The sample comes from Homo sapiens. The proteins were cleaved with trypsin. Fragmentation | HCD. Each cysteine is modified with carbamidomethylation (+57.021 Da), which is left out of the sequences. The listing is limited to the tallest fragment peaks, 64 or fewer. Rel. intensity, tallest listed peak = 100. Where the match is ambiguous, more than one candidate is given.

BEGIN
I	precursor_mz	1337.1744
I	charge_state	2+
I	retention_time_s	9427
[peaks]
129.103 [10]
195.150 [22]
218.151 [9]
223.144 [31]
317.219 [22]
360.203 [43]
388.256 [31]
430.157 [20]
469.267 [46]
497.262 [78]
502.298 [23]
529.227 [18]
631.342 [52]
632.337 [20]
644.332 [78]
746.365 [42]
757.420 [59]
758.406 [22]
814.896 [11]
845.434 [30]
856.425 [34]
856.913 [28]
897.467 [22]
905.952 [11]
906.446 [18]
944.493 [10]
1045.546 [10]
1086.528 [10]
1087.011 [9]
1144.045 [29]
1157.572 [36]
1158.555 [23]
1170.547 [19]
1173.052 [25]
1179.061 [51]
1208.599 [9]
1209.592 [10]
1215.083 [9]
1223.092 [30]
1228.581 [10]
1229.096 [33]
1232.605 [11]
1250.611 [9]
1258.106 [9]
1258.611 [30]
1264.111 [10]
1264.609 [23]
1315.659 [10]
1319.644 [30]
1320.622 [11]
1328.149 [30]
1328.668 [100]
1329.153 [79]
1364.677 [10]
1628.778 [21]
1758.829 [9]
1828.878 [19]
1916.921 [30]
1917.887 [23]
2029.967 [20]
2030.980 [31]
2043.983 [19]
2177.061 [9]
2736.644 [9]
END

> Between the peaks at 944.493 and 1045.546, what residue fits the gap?
Gap: 101.053 | Match: threonine (T) | Residue mass: 101.048

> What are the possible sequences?
- PIHHFLGISTFSQYTVVDENAVAK	0.90

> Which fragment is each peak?
129.103: y1-18, 218.151: y2, 317.219: y3, 388.256: y4, 430.157: DENA internal, 502.298: y5, 631.342: y6, 632.337: b5, 746.365: y7, 845.434: y8, 856.425: b15-18^2, 856.913: b15-17^2, 905.952: b16-18^2, 906.446: b16-17^2, 944.493: y9, 1045.546: y10, 1086.528: b19^2, 1170.547: b21-17^2, 1179.061: b21^2, 1208.599: y11, 1223.092: y22-18^2, 1264.111: b23^2, 1264.609: b23^2 13C, 1319.644: y12-17, 1328.668: parent-17^2, 1758.829: y16

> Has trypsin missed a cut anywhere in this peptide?
None were missed.

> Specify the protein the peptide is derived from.
Alcohol dehydrogenase 1A (ADH1A, P07327), residues 137 to 160.

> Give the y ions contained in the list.
y2, y3, y4, y5, y6, y7, y8, y9, y10, y11 and y16.

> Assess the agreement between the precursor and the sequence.
The expected m/z is 1337.1872, making the error -9.6 ppm.